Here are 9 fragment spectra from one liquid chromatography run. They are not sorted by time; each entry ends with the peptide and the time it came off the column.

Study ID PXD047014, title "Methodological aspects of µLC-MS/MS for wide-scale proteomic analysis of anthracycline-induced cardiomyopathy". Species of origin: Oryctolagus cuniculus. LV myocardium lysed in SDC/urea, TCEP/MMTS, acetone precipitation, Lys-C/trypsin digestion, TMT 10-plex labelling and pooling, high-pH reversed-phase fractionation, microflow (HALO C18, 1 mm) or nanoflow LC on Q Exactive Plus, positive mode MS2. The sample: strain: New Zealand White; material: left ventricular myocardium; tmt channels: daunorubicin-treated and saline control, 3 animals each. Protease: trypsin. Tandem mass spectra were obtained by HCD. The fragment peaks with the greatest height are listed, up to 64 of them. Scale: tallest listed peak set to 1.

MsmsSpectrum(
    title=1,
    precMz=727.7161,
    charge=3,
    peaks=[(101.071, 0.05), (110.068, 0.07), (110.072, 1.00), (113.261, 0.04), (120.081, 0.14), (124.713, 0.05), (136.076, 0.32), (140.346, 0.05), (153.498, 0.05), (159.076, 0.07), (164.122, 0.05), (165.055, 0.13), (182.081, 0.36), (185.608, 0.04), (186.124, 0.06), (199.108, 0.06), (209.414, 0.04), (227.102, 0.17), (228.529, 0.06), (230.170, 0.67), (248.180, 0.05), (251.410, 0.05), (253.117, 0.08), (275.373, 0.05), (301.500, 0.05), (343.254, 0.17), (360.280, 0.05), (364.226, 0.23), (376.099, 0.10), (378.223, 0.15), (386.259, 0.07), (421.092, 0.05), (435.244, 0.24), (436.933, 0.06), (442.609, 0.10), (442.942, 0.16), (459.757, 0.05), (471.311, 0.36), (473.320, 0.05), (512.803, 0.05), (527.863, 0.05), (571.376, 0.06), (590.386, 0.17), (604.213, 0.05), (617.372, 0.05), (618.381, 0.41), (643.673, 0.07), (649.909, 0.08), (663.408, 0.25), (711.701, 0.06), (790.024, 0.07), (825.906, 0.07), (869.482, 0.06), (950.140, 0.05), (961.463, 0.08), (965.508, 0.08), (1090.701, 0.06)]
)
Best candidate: [TMT6plex]-LQFHNVK[TMT6plex]PEC[Methylthio]LDAY, confident, 98%
Labelled peaks:
- 101.07: imm Q
- 110.07: imm H
- 120.08: imm F
- 136.08: imm Y
- 182.08: y1
- 199.11: internal PE-CO
- 227.10: internal PE
- 230.17: tag ion
- 253.12: y2
- 343.25: b1
- 376.10: internal PEC[Methylthio]
- 378.22: b4++
- 435.24: b5++
- 471.31: b2
- 571.38: internal NVK[TMT6plex]
- 590.39: a3
- 604.21: internal PEC[Methylthio]LD
- 618.38: b3
- 663.41: b7++
- 869.48: b5
Retention time: 73.8 min

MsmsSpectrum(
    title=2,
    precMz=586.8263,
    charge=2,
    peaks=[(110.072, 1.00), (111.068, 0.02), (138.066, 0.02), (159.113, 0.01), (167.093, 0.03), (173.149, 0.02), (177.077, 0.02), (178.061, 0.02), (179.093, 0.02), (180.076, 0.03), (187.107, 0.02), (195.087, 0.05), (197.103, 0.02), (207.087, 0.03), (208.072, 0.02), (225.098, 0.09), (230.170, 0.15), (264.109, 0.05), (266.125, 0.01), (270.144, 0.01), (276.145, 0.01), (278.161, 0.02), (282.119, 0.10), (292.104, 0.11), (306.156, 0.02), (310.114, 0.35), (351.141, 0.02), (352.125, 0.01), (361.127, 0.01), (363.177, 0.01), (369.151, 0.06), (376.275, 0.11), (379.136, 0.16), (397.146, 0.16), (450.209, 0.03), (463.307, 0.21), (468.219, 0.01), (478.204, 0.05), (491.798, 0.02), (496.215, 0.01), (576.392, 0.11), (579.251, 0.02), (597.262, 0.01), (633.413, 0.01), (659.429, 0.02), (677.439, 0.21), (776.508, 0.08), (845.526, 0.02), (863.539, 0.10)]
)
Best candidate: DGHSVTLSK[TMT6plex], confident, 99%
Labelled peaks:
- 110.07: imm H
- 159.11: internal SV-CO
- 167.09: internal GH-CO
- 187.11: internal SV
- 195.09: internal GH
- 197.10: internal HS-CO
- 207.09: internal HS-H2O
- 225.10: internal HS
- 230.17: tag ion
- 282.12: a3
- 292.10: b3-H2O
- 310.11: b3
- 369.15: a4
- 376.28: y1
- 379.14: b4-H2O
- 397.15: b4
- 463.31: y2
- 468.22: a5
- 478.20: b5-H2O
- 491.80: y7-H2O++
- 496.22: b5
- 576.39: y3
- 579.25: b6-H2O
- 597.26: b6
- 659.43: y4-H2O
- 677.44: y4
- 776.51: y5
- 845.53: y6-H2O
- 863.54: y6
Retention time: 30.2 min

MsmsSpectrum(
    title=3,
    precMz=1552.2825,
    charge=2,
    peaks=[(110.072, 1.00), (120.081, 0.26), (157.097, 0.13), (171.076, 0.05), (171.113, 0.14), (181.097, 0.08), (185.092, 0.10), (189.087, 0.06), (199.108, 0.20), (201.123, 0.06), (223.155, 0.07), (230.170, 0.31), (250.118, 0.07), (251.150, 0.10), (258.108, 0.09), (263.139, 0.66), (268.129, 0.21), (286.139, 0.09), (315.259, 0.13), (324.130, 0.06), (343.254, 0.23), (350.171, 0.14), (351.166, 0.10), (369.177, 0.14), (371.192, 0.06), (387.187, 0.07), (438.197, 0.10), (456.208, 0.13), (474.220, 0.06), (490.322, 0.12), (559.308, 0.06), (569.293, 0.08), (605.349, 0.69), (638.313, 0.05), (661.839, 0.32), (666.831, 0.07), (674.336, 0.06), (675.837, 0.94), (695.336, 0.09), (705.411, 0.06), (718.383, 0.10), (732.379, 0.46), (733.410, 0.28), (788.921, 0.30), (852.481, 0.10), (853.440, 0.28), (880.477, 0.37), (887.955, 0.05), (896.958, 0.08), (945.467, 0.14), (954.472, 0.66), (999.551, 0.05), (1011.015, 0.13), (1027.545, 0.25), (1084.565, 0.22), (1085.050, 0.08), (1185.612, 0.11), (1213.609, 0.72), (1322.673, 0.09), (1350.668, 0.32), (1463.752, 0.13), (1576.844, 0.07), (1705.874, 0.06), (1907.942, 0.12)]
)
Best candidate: [TMT6plex]-LFDQFFGEHLLESDLFPTSTSLSPF, confident, 99%
Labelled peaks:
- 110.07: imm H
- 120.08: imm F
- 157.10: internal SP-CO
- 171.08: internal TS-H2O
- 171.11: internal PT-CO
- 181.10: internal PT-H2O
- 185.09: internal SP
- 189.09: internal TS
- 199.11: internal PT
- 201.12: internal SL
- 223.16: internal HL-CO
- 230.17: tag ion
- 251.15: internal HL
- 263.14: y2
- 268.13: internal PTS-H2O
- 286.14: internal PTS
- 315.26: a1
- 324.13: internal GEH
- 343.25: b1
- 350.17: y3
- 387.19: internal PTST
- 474.22: internal PTSTS
- 490.32: b2
- 605.35: b3
- 705.41: a4
- 733.41: b4
- 852.48: a5
- 853.44: b12++
- 880.48: b5
- 887.96: b13-H2O++
- 896.96: b13++
- 945.47: b14-H2O++
- 954.47: b14++
- 999.55: a6
- 1011.02: b15++
- 1027.55: b6
- 1084.57: b7
- 1185.61: a8
- 1213.61: b8
- 1322.67: a9
- 1350.67: b9
- 1463.75: b10
- 1576.84: b11
- 1705.87: b12
- 1907.94: b14
Retention time: 88.3 min

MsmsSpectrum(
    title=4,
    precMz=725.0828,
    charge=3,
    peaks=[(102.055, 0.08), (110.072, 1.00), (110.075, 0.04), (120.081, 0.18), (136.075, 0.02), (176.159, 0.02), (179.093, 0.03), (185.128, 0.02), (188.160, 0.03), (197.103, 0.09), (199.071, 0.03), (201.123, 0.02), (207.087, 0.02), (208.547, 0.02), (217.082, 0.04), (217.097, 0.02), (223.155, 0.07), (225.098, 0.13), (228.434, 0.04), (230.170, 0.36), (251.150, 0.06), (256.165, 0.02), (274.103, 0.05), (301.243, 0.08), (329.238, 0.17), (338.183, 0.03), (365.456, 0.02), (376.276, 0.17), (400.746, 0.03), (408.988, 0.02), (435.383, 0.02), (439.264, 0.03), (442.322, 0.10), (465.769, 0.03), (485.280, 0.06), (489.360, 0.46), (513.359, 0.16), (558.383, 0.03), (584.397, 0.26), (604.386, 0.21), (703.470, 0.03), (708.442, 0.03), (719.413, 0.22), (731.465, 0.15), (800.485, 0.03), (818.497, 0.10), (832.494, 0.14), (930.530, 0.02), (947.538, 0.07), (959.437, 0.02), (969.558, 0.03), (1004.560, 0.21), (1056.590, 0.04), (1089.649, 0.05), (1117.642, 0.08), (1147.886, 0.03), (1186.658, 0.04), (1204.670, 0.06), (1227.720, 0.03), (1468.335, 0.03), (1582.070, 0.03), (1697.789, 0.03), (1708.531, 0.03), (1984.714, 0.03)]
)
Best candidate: [TMT6plex]-VLAAFSEGLSHLDN[Deamidated]LK[TMT6plex], confident, 99%
Labelled peaks:
- 102.06: imm E
- 110.07: imm H
- 120.08: imm F
- 185.13: internal LA
- 197.10: internal SH-CO
- 199.07: internal SE-H2O
- 201.12: internal LS
- 207.09: internal SH-H2O
- 217.08: internal SE
- 223.16: internal HL-CO
- 225.10: internal SH
- 230.17: tag ion
- 251.15: internal HL
- 256.17: internal LAA
- 274.10: internal SEG
- 301.24: a1
- 329.24: b1
- 338.18: internal LSH
- 376.28: y1
- 442.32: b2
- 485.28: y6++
- 489.36: y2
- 513.36: b3
- 584.40: b4
- 604.39: y3
- 703.47: a5
- 719.41: y4
- 731.47: b5
- 800.49: b6-H2O
- 818.50: b6
- 832.49: y5
- 947.54: b7
- 969.56: y6
- 1004.56: b8
- 1056.59: y7
- 1089.65: a9
- 1117.64: b9
- 1186.66: b10-H2O
- 1204.67: b10
Retention time: 84.5 min

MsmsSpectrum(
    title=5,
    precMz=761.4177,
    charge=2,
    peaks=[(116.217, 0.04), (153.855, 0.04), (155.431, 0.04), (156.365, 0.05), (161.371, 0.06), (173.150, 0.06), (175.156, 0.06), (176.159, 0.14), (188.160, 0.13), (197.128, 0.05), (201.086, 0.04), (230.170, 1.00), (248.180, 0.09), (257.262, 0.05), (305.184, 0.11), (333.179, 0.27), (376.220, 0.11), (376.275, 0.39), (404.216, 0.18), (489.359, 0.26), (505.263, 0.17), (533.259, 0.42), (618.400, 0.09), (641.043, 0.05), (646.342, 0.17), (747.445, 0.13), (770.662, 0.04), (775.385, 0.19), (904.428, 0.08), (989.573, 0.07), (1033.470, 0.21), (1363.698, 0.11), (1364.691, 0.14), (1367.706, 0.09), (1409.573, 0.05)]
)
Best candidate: [TMT6plex]-CAELEEELK[TMT6plex], confident, 99%
Labelled peaks:
- 201.09: internal AE
- 230.17: tag ion
- 305.18: a1
- 333.18: b1
- 376.22: a2
- 376.28: y1
- 404.22: b2
- 489.36: y2
- 505.26: a3
- 533.26: b3
- 618.40: y3
- 646.34: b4
- 747.45: y4
- 775.39: b5
- 904.43: b6
- 989.57: y6
- 1033.47: b7
Retention time: 60.7 min

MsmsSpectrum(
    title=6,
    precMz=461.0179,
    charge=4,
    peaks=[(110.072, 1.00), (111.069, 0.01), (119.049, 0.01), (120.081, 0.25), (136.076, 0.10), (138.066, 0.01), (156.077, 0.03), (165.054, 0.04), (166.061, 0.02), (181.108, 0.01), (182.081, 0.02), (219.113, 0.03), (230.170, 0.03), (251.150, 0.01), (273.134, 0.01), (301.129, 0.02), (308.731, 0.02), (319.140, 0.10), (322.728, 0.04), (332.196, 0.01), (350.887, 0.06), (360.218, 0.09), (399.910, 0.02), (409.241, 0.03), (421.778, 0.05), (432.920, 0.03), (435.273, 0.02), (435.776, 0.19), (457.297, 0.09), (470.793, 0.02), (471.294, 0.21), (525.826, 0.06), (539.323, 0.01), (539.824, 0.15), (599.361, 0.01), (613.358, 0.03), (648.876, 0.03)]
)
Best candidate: [TMT6plex]-GK[TMT6plex]PEAHFALIHY, confident, 99%
Labelled peaks:
- 110.07: imm H
- 120.08: imm F
- 136.08: imm Y
- 182.08: y1
- 219.11: internal FA
- 230.17: tag ion
- 251.15: internal IH
- 301.13: y2-H2O
- 319.14: y2
- 322.73: b2++
- 332.20: internal FAL
- 360.22: b6+++
- 409.24: b7+++
- 432.92: b8+++
- 435.27: internal ALIH
- 435.78: b4++
- 471.29: b5++
- 539.82: b6++
- 613.36: b7++
- 648.88: b8++
Retention time: 57.6 min

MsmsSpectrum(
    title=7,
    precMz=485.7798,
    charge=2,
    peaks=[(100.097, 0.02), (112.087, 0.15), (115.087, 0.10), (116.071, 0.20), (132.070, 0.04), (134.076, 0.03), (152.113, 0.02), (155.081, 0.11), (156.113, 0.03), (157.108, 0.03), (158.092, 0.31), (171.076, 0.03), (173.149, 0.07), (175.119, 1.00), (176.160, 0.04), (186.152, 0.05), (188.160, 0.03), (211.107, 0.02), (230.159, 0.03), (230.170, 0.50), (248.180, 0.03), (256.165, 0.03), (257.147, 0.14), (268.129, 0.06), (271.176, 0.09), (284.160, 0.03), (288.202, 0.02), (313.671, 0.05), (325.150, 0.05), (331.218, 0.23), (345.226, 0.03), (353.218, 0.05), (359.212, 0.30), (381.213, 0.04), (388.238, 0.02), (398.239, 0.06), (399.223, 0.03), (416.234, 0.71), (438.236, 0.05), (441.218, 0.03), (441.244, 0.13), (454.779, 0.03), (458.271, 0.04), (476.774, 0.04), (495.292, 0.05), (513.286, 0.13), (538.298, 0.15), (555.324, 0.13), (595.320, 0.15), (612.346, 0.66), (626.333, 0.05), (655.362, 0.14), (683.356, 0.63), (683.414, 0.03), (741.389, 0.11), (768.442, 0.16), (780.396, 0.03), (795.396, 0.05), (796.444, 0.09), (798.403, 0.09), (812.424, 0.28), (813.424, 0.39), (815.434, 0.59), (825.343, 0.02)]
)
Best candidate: [TMT6plex]-EGPP[Oxidation]GLR, fairly confident, 90%
Labelled peaks:
- 112.09: imm R-NH3
- 155.08: internal GP
- 157.11: y1-H2O
- 158.09: y1-NH3
- 171.08: internal P[Oxidation]G
- 175.12: y1
- 211.11: internal PP[Oxidation]
- 230.17: tag ion
- 268.13: internal GPP[Oxidation]
- 271.18: y2-NH3
- 284.16: internal P[Oxidation]GL
- 288.20: y2
- 325.15: internal GPP[Oxidation]G
- 331.22: a1
- 345.23: y3
- 359.21: b1
- 381.21: internal PP[Oxidation]GL
- 388.24: a2
- 416.23: b2
- 441.24: y4-NH3
- 458.27: y4
- 476.77: precursor-H2O++
- 513.29: b3
- 538.30: y5-NH3
- 555.32: y5
- 595.32: y6-NH3
- 612.35: y6
- 626.33: b4
- 655.36: a5
- 683.36: b5
- 768.44: a6
- 796.44: b6
Retention time: 28.3 min

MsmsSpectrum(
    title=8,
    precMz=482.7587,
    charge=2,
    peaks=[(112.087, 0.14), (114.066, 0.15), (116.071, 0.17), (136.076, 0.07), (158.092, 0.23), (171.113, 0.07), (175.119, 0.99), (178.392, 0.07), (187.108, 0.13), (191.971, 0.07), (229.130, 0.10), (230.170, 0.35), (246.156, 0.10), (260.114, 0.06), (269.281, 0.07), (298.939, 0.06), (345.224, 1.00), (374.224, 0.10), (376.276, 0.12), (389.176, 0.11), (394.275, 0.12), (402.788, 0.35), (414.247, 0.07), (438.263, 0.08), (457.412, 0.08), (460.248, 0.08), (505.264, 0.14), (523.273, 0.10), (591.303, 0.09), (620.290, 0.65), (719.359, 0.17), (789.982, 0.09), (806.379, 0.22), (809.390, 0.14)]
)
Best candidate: [TMT6plex]-SGMN[Deamidated]VAR, confident, 99%
Labelled peaks:
- 112.09: imm R-NH3
- 158.09: y1-NH3
- 171.11: internal VA
- 175.12: y1
- 229.13: y2-NH3
- 230.17: tag ion
- 246.16: y2
- 345.22: y3
- 374.22: b2
- 460.25: y4
- 505.26: b3
- 620.29: b4
- 719.36: b5
Retention time: 22.9 min

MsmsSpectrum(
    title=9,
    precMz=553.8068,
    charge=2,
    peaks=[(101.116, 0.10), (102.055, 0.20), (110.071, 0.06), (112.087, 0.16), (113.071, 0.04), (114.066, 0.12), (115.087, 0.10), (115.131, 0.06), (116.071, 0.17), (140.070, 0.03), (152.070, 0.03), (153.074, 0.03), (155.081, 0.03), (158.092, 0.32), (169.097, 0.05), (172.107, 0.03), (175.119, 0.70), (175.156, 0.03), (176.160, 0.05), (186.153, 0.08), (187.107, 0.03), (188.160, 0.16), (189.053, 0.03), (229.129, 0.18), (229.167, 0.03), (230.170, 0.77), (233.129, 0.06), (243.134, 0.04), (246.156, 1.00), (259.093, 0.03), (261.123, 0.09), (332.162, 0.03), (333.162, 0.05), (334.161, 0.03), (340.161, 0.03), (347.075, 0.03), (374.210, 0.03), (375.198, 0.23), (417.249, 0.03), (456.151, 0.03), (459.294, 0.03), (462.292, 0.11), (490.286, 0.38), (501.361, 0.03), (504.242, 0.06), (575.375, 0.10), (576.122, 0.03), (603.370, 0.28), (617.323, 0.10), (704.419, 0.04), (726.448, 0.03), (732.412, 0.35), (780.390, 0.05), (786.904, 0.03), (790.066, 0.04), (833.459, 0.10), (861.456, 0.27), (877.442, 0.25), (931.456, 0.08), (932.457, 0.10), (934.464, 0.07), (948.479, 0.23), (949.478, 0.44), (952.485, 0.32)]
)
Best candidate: [TMT6plex]-PYIEEAR, confident, 99%
Labelled peaks:
- 102.06: imm E
- 112.09: imm R-NH3
- 158.09: y1-NH3
- 175.12: y1
- 229.13: y2-NH3
- 230.17: tag ion
- 243.13: internal IE
- 246.16: y2
- 259.09: internal EE
- 375.20: y3
- 462.29: a2
- 490.29: b2
- 504.24: y4
- 575.38: a3
- 603.37: b3
- 617.32: y5
- 704.42: a4
- 732.41: b4
- 780.39: y6
- 833.46: a5
- 861.46: b5
Retention time: 38.2 min